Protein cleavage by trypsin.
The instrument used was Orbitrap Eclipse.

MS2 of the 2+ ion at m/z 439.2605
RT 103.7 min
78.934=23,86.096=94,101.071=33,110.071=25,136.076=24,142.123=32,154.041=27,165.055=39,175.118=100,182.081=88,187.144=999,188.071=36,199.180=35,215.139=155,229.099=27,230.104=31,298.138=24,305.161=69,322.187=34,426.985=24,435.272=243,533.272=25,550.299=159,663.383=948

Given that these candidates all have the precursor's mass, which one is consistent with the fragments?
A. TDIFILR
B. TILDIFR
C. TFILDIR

Option B.

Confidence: 99%
Peak labels: Imm-L/I (86.096); y1+ (175.118); a2+ (187.144); b2+ (215.139); y2-NH3+ (305.161); y2+ (322.187); y3+ (435.272); y4-NH3+ (533.272); y4+ (550.299); y5+ (663.383)